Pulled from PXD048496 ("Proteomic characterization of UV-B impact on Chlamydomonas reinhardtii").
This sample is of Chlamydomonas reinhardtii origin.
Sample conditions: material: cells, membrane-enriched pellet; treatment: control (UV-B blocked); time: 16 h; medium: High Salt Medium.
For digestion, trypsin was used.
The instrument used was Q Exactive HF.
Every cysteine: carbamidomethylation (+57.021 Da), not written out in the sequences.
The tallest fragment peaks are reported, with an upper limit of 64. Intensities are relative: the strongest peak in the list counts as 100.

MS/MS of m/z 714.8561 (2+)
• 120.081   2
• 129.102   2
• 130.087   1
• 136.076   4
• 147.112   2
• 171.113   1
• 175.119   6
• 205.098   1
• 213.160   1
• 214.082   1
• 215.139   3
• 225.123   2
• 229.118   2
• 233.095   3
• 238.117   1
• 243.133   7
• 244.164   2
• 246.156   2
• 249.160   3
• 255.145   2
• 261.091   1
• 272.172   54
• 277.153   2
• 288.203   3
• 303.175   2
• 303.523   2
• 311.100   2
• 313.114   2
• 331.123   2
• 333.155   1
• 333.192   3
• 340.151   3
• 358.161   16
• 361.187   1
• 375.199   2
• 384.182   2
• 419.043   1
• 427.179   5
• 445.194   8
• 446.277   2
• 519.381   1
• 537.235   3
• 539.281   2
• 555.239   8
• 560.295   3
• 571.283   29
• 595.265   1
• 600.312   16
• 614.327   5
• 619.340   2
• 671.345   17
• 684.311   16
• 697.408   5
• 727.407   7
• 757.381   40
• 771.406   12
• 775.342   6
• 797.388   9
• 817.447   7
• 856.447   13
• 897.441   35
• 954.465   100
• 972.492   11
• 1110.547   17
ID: [Formyl]-TLDSQVSVPSDPR (0.90)
Modifications: formylation on the N-terminus | Mass error: +5.9 ppm | Intensity explained: 38% | Bond coverage: 8 of 12
Peaks accounted for: 175.119 (y1), 215.139 (a2), 225.123 (b2-18), 243.133 (b2), 255.145 (y2-17), 272.172 (y2), 313.114 (internal DSQ-18), 331.123 (internal DSQ), 340.151 (b3-18), 358.161 (b3), 427.179 (b4-18), 445.194 (b4), 555.239 (b5-18), 571.283 (y5), 757.381 (y7), 856.447 (y8)